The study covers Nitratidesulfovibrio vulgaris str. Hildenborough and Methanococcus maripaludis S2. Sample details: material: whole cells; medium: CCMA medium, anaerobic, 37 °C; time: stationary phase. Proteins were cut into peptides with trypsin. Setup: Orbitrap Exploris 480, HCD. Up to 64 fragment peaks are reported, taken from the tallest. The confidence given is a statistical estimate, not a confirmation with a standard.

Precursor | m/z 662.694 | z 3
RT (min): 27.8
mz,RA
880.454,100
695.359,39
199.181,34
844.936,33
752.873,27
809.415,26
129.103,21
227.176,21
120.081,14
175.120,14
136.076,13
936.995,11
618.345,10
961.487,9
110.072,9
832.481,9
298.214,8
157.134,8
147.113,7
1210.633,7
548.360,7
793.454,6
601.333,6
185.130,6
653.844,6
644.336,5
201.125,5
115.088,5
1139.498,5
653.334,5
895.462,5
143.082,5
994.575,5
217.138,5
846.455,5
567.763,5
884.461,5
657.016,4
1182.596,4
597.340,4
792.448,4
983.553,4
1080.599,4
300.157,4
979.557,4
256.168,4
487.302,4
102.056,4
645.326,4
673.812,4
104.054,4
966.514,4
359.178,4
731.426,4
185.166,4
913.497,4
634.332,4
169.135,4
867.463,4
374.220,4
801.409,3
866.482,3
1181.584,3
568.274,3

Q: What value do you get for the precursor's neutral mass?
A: From (m/z − 1.00728) × 3 we get 1985.060 Da.

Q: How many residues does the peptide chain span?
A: The peptide is 18 residues long.

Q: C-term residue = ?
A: That is arginine (R).

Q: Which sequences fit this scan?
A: LLAALDGMGYRQPTPVQR
Match probability: 0.99

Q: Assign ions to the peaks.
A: 104.054 -> imm M | 136.076 -> imm Y | 157.134 -> int(LA-CO) | 175.120 -> y1 | 185.130 -> int(LA) | 199.181 -> a2 | 227.176 -> b2 | 256.168 -> int(LAA) | 298.214 -> b3 | 300.157 -> int(ALD) | 601.333 -> y10^2+ | 657.016 -> precursor-NH3^3+ | 695.359 -> y12^2+ | 752.873 -> y13^2+ | 809.415 -> y14^2+ | 844.936 -> y15^2+ | 880.454 -> y16^2+ | 936.995 -> y17^2+
Likely interfering peptide: AAGYDDLMIQAR (2+, m/z 662.33): 143.082 -> b2 | 374.220 -> y3 | 487.302 -> y4 | 618.345 -> y5 | 731.426 -> y6 | 846.455 -> y7 | 961.487 -> y8